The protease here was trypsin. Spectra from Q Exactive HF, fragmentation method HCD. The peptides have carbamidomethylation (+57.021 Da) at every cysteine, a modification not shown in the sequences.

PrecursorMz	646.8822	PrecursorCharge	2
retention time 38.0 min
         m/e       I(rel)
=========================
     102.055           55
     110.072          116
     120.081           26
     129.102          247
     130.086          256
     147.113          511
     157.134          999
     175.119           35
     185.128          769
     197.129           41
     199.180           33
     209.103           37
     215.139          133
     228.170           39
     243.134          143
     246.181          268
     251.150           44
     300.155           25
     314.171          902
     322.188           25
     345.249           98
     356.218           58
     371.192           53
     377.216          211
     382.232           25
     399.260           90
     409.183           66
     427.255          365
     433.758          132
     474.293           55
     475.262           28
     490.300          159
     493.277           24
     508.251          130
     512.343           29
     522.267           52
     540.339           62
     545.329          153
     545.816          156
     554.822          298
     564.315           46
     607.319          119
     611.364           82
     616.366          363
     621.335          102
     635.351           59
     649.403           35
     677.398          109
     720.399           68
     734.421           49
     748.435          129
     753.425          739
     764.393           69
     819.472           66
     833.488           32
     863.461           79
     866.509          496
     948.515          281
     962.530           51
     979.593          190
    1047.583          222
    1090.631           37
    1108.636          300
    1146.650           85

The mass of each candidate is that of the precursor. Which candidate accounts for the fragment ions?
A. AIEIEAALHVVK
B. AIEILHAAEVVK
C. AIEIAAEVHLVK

Select B (AIEILHAAEVVK). The b and y ion matches total 16 for A, 25 for B and 14 for C.

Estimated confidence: 0.99
Assignments:
147.113,y1
246.181,y2
345.249,y3
474.293,y4
545.329,y5
616.366,y6
753.425,y7
377.216,y7²⁺
866.509,y8
433.758,y8²⁺
979.593,y9
490.300,y9²⁺
1108.636,y10
554.822,y10²⁺
611.364,y11²⁺
185.128,b2
314.171,b3
427.255,b4
540.339,b5
677.398,b6
748.435,b7
819.472,b8
948.515,b9
1047.583,b10
1146.650,b11
129.102,y1-H2O
130.086,y1-NH3
228.170,y2-H2O
1090.631,y10-H2O
545.816,y10-H2O²⁺
157.134,a2
399.260,a4
512.343,a5
649.403,a6
209.103,int. HA
215.139,int. IE-CO
243.134,int. IE
251.150,int. LH
300.155,int. AEV
322.188,int. LHA
356.218,int. IEI
371.192,int. AAEV
409.183,int. HAAE
493.277,int. EILH
102.055,imm E
110.072,imm H